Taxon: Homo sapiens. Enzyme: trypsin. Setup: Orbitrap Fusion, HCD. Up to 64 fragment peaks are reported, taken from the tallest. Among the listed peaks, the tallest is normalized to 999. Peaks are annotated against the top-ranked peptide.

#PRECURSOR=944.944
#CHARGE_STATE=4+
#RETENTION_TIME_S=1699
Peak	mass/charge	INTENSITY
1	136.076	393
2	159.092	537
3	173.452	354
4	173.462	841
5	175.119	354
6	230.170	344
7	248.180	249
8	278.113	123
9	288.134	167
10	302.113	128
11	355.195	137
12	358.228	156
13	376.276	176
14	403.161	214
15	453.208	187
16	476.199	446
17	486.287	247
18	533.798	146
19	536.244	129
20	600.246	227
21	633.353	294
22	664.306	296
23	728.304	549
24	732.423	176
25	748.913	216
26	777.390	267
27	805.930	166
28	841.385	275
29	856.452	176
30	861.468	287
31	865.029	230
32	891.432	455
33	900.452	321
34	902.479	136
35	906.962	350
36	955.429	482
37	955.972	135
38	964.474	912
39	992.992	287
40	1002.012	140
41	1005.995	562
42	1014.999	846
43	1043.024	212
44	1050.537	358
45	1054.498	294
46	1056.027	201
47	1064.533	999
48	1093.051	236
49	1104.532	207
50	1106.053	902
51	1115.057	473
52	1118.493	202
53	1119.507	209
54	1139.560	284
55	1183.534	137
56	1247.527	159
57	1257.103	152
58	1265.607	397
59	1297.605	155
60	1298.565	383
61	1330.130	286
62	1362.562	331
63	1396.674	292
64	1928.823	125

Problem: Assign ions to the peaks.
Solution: y1 +R 175.119 | y3 +YD 453.208 | y4 +M[+15.9949] 600.246 | y5 +Q 728.304 | y6 +I 841.385 | y7 +N 955.429 | y8 +Y 1118.493 | y9 +E 1247.527 | y10 +D 1362.562 | b1 +[+229.1629]-Q 358.228 | b2 +Q 486.287 | b3 +F 633.353 | b4 +V 732.423 | b5 +E 861.468 | b7 +YD 1139.560 | b8(2+) +K[+229.1629] 748.913 | b9(2+) +N 805.930 | b11(2+) +SD 906.962 | b12(2+) +D 964.474 | b13(2+) +T 1014.999 | b14(2+) +V 1064.533 | b15(2+) +T 1115.057 | b17(2+) +WD 1265.607 | b18(2+) +E 1330.130 | y4-CH4SO 536.244 | y5-CH4SO 664.306 | y6-CH4SO 777.390 | y7-CH4SO 891.432 | y8-CH4SO 1054.498 | y9-CH4SO 1183.534 | y10-CH4SO 1298.565 | b13-H2O(2+) 1005.995 | b14-NH3(2+) 1056.027 | b15-H2O(2+) 1106.053 | b17-NH3(2+) 1257.103 | YN internal 278.113 | TW internal 288.134 | WD internal 302.113 | TWD internal 403.161 | immonium Y 136.076 | immonium W 159.092 | tag ion 230.170

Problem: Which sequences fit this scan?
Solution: [+229.1629]-QQFVEYDK[+229.1629]NSDDTVTWDEYNIQM[+15.9949]YDR - 99%